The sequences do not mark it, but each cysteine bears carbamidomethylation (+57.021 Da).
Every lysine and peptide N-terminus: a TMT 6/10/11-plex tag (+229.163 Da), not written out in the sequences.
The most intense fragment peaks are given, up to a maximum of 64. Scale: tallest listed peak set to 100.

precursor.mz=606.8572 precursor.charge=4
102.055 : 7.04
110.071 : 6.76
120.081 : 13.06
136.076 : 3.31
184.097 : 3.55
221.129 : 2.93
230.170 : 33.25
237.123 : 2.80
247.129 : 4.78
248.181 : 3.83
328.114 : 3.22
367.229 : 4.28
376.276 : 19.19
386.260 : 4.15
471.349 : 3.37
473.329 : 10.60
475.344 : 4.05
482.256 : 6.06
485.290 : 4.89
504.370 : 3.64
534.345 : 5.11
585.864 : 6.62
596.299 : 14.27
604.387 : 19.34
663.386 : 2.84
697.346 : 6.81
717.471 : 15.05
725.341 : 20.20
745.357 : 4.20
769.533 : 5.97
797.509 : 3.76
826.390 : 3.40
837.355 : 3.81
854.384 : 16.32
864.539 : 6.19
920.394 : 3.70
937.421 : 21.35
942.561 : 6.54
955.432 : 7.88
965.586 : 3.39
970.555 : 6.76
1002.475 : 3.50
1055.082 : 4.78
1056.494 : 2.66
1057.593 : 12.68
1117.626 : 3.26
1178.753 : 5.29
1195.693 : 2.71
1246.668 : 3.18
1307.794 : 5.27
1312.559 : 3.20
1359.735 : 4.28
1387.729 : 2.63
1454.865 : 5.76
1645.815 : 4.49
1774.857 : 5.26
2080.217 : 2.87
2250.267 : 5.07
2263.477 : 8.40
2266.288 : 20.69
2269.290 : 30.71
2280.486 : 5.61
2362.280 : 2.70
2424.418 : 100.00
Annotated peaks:
m/z 376.276: y1+
m/z 1178.753: y7+
m/z 1307.794: y8+
m/z 1454.865: y9+
m/z 2080.217: y12+
m/z 970.555: b4+
m/z 1117.626: b5+
m/z 1246.668: b6+
m/z 942.561: a4+
m/z 2424.418: precursor+
m/z 102.055: Imm-E
m/z 110.071: Imm-H
m/z 120.081: Imm-F
m/z 230.170: cleaved tag
Candidate peptides:
  DKMHFESGSTLKK (confidence 90%)
PTMs: only the fixed ones
Chemical formula: C97[13C]16H186N22[15N]4O29S
Mass error: -0.9 ppm
Explained intensity: 38%
Backbone bonds with an ion: 5 of 12
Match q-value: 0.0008
Protein: Ubiquitin carboxyl-terminal hydrolase isozyme L3 (UCHL3, P15374)
Neutral mass: 2423.400 Da
Order taken from the database: K2-H4, S7-K12

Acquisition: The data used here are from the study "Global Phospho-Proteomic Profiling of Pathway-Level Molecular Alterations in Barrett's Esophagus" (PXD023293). The sample under study is from Homo sapiens. Sample details: material: esophageal biopsy; multiplexed: Barrett's esophagus, paired adjacent normal and non-Barrett's control biopsies. Proteins were cut into peptides with trypsin. Spectrometer: Q Exactive HF-X. Multiply charged fragments may be listed at their singly charged m/z, since the data were charge-deconvoluted.